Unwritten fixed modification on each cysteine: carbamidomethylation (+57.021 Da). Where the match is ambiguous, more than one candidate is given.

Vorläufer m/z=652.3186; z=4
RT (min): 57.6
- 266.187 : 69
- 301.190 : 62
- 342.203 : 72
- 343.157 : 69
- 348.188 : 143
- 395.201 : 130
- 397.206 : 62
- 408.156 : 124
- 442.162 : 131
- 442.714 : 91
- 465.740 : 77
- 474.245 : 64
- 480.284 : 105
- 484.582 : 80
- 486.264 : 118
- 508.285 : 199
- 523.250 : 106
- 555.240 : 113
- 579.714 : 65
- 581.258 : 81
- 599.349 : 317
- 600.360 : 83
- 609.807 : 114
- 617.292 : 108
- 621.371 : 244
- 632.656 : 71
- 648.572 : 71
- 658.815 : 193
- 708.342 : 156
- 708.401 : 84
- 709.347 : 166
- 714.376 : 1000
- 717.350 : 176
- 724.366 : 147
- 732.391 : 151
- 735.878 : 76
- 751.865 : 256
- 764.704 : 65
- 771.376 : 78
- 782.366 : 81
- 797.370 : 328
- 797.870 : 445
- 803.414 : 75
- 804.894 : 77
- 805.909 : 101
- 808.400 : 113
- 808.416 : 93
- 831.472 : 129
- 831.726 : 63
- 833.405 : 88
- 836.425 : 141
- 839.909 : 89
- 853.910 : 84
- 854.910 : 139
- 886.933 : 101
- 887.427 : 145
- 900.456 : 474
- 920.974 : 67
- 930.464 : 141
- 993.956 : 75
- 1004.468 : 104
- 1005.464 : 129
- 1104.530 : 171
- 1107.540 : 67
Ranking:
1. LSGHLLSASDDHTVCLWDINAGPK (prob. 0.99)
Calculated mass: 2605.2595 Da; Error: -5.4 ppm; Explained intensity: 48%; Protein match: Histone-binding protein RBBP7 (RBBP7, Q16576); Neutral mass: 2605.245 Da
Assignments:
  301.19 y3
  486.26 y5
  599.35 y6
  714.38 y7
  900.46 y8
  831.73 y23+++
  395.20 b4
  508.29 b5
  621.37 b6
  708.40 b7
  617.29 b12++
  717.35 b14++
  797.37 b15++
  853.91 b16++
  1004.47 b18++
  658.82 b13-H2O++
  708.34 b14-H2O++
  343.16 internal DIN
  797.87 b15++ isotope

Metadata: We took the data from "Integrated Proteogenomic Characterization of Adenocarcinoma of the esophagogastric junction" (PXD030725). Biological source: Homo sapiens. Conditions of this sample: material: esophagogastric junction tissue. Protease: trypsin. Instrument of acquisition: autoflex.